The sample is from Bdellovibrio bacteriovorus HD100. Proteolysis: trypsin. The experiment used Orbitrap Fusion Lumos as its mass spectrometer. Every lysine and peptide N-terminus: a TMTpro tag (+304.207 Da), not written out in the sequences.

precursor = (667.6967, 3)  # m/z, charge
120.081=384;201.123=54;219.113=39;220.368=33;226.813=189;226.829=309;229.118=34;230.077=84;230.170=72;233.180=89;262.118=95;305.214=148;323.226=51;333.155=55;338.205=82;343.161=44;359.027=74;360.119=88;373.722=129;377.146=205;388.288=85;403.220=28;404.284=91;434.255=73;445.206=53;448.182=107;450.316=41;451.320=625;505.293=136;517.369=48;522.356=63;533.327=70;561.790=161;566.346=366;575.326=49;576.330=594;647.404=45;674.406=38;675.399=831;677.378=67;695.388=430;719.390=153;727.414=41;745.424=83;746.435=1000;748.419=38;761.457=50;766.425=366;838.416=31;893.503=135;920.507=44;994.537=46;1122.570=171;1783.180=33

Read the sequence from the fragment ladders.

Precursor m/z = 667.6967, charge = 3+, neutral mass = 2000.068 Da.

y ions, from the C-terminus, starting at water plus a proton (19.018):
y1 451.320: +432.302 = K(+304.21)
y2 566.346: +115.026 = D
y3 695.388: +129.042 = E
y4 766.425: +71.037 = A
y6 994.537: +228.112 = a gap consistent with D + L/I, or E + V, or M + P
How far from the last y ion to MH+? 1006.54 = a gap that this step does not resolve

Reading the b ions from the N-terminus, with a proton (1.007) as the start:
b1 434.255: +433.248 = E with the terminal +304.21
b2 505.293: +71.038 = A
b3 576.330: +71.037 = A
b4 675.399: +99.069 = V
b5 746.435: +71.036 = A
b6 893.503: +147.068 = F
b8 1122.570: +229.067 = a gap consistent with D + N

Across the two ladders, b 893.503 to the complement of y 994.537: 114.04 = N
Across the two ladders, b 1122.570 to the complement of y 994.537: 115.02 = D
Across the two ladders, b 1122.570 to the complement of y 766.425: 113.09 = L/I

Matched peptide: EAAVAFNDLAEDK. Calculated mass: 2000.071 Da. The masses do not tell L from I, so that choice is not read from the ladders.

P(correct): 99%
Interpreted peaks: 746.435 b5, 675.399 b4, 451.320 y1, 576.330 b3, 695.388 y3, 120.081 imm. F, 566.346 y2, 766.425 y4, 377.146 internal FND, 1122.570 b8, 305.214 intact tag, 505.293 b2, 893.503 b6, 448.182 internal AFND, 262.118 internal FN, 230.077 internal ND, 434.255 b1, 677.378 y3-H2O, 333.155 internal AFN, 201.123 internal DL-CO, 994.537 y6, 647.404 a4, 343.161 internal NDL, 219.113 internal AF, 748.419 y4-H2O, 229.118 internal DL